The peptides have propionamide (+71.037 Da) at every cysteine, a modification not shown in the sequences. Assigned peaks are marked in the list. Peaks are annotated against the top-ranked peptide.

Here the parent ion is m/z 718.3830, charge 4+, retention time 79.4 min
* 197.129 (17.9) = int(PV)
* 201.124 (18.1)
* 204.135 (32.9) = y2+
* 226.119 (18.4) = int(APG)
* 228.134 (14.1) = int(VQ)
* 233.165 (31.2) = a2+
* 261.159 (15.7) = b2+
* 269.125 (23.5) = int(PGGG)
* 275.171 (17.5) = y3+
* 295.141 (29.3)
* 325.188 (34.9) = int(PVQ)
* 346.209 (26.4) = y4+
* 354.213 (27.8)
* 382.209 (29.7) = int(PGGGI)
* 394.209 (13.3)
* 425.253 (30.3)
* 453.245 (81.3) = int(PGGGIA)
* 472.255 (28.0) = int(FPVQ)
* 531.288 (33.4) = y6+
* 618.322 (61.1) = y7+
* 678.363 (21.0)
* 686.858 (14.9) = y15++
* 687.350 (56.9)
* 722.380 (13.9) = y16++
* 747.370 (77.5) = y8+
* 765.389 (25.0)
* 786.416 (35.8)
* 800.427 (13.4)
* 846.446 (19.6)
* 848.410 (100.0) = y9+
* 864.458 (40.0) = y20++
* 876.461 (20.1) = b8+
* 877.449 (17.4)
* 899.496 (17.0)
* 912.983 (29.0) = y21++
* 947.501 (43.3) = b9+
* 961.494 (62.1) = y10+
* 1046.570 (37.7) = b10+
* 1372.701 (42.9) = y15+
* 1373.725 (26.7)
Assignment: LFPVQFSGAVPGGGIAPGASVLTESGQAAGK (99%)
Molecular formula: C129H204N34O40; Theoretical neutral mass: 2869.4974 Da; Cleavages seen: 15 of 30; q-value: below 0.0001; Species: Bos taurus; Residues whose order the peaks leave open: L1-F2, P3-G8, G12-I15, P17-V21, G26-Q27, G30-K31

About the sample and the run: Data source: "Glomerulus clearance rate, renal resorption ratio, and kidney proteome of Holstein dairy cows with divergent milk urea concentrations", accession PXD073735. Biological source: Bos taurus. Experimental condition: strain: German Holstein; material: kidney cortex and medulla; medium: total mixed ration, 15% crude protein. The digest was prepared with trypsin. Recorded on Q Exactive HF.